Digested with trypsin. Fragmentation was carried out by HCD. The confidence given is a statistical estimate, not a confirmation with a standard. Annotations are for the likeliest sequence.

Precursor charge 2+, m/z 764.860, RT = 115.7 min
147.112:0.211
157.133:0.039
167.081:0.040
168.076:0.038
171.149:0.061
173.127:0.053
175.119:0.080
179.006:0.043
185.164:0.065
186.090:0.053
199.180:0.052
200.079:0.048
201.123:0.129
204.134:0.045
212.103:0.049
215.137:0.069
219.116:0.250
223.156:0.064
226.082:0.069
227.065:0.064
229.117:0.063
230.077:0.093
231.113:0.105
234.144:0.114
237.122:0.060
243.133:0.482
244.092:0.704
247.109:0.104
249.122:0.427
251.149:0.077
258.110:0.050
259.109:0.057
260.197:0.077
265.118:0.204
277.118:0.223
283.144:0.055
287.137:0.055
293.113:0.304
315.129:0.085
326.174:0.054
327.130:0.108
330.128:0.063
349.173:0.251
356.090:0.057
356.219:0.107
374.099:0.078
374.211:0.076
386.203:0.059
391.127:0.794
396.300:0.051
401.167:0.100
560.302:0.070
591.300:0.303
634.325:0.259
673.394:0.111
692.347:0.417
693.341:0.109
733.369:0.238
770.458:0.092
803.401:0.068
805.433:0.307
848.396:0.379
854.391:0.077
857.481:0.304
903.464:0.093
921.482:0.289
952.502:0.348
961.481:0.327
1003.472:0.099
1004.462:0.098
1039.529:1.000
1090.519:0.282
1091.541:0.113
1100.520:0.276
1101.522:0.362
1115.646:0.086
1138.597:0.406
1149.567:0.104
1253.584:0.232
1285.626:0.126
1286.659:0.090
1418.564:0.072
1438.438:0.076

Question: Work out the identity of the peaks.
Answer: 1039.529: y9, 391.127: b3, 244.092: b2, 692.347: y6, 1138.597: y10, 952.502: y8, 805.433: y7, 591.300: y5, 634.325: y11-H2O++, 147.112: y1, 1285.626: y11, 327.130: b3-CH4SO, 374.099: b3-NH3, 260.197: y2, 226.082: b2-H2O, 227.065: b2-NH3

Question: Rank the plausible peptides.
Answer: DQM[Oxidation]VSFLTSDEIK (prob. 99%)

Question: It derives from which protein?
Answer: Hypoxanthine phosphoribosyltransferase (hprT, Q6MRG3, Bdellovibrio bacteriovorus), residues 6 to 18.